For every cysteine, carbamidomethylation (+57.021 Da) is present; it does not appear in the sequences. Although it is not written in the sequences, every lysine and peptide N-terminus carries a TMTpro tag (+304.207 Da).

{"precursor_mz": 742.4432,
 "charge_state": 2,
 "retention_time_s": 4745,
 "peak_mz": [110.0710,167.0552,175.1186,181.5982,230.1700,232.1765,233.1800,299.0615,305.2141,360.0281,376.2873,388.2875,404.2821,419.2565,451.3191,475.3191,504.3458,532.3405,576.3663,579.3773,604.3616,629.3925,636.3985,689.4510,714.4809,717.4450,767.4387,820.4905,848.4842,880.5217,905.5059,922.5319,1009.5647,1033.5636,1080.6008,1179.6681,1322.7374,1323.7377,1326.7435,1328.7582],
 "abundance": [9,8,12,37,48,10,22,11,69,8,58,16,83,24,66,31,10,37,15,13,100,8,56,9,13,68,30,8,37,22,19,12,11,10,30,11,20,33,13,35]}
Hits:
1. VAELMGQK (prob. 99%)
Mods: only the fixed ones | Theoretical neutral mass: 1482.8725 Da | Explained intensity: 65% | Bonds covered: 7 of 7 | Protein's organism: Mus musculus
Labelled peaks: intact tag = 305.21, a1 = 376.29, b1 = 404.28, y1 = 451.32, b2 = 475.32, a3 = 576.37, y2 = 579.38, b3 = 604.36, y3 = 636.40, a4 = 689.45, b4 = 717.45, y4 = 767.44, a5 = 820.49, b5 = 848.48, y5 = 880.52, b6 = 905.51, y6 = 1009.56, b7 = 1033.56, y7 = 1080.60

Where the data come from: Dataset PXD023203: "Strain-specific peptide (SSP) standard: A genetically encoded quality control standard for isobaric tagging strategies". The origin of the sample is Mus musculus. Mouse liver proteins digested with trypsin, peptides labelled with TMTpro 16-plex, pooled 1:1 across channels, C18 SPE; Orbitrap Eclipse LC-MS with hrMS2, SPS-MS3 or RTS-MS3 acquisition, with or without FAIMS. Sample conditions: material: liver; mixed channels: liver from 8 mouse strains (129S1/SvImJ, A/J, C57BL/6J, CAST/EiJ, NOD/ShiLtJ, NZO/HlLtJ, PWK/PhJ, WSB/EiJ). Proteins were subjected to digestion with trypsin. Peptides were fragmented with HCD and the spectra were recorded on Orbitrap Eclipse.